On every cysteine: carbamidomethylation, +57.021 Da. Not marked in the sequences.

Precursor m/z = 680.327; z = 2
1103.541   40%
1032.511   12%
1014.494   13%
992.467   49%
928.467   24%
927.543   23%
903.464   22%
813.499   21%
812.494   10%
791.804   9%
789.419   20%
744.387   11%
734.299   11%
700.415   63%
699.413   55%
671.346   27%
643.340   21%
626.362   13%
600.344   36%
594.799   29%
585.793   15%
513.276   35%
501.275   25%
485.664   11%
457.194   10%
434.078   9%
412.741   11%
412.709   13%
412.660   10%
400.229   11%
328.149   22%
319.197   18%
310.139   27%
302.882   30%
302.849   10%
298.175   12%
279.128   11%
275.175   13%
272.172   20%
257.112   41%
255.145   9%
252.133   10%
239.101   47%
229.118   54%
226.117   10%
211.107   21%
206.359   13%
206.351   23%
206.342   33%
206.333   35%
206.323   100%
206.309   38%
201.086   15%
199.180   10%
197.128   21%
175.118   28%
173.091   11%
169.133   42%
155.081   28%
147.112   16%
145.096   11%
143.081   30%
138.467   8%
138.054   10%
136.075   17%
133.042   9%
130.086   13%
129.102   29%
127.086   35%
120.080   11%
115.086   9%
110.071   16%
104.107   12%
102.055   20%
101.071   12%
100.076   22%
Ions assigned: 147.11 y1 +K; 319.20 y3 +TA; 513.28 y5 +GH; 626.36 y6 +L; 789.42 y7 +Y; 903.46 y8 +N; 1032.51 y9 +E; 1103.54 y10 +A; 257.11 b2 +[+26.0157]-ET; 328.15 b3 +A; 457.19 b4 +E; 734.30 b6 +NY; 129.10 y1-H2O; 130.09 y1-NH3; 1014.49 y9-H2O; 239.10 b2-H2O; 310.14 b3-H2O; 229.12 a2; 102.06 imm. E; 110.07 imm. H; 136.08 imm. Y
Hits:
  [+26.0157]-ETAENYLGHTAK [moderate]

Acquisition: The sample material stems from Mus musculus. Experimental condition: treatment: anti-DBT antibody pull-down. The peptides result from digestion with trypsin. Fragmentation: HCD; instrument: Q Exactive.